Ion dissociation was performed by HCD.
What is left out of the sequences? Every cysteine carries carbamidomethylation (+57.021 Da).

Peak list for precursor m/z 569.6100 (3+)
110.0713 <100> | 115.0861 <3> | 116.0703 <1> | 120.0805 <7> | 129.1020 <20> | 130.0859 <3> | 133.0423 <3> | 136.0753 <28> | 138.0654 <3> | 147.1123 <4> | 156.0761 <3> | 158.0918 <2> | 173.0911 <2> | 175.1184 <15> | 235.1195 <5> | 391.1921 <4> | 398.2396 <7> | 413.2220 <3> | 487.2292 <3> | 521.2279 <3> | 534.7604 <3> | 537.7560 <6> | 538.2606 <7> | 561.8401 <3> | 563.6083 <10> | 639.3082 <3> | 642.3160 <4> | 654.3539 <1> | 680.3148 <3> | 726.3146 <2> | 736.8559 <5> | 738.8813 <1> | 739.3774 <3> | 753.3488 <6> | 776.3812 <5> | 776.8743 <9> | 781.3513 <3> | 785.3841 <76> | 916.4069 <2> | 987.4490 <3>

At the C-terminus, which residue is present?
Arginine, R.

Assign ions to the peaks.
imm. H 110.0713 | imm. F 120.0805 | imm. Y 136.0753 | y1-NH3+ 158.0918 | y1+ 175.1184 | b2+ 235.1195 | y3+ 391.1921 | y4-NH3+ 521.2279 | b9++ 534.7604 | y4+ 538.2606 | parent-H2O+++ 563.6083 | y5+ 639.3082 | int. PLRSEA 654.3539 | y11++ 680.3148 | y12++ 736.8559 | y6+ 753.3488 | y13-H2O++ 776.3812 | y13-NH3++ 776.8743 | y13++ 785.3841 | y7+ 916.4069 | y8+ 987.4490

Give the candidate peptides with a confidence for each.
HPLRSEAYNTFSER [probable, 90%]

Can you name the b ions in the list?
b2 and b9.

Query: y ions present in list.
y1, y3, y4, y5, y6, y7, y8, y11, y12 and y13.

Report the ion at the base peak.
m/z 110.0713 is due to imm. H, that is, the immonium ion of histidine.

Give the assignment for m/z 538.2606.
What appears at m/z 538.2606 is y4+, namely the last 4 residues (FSER), charge 1+.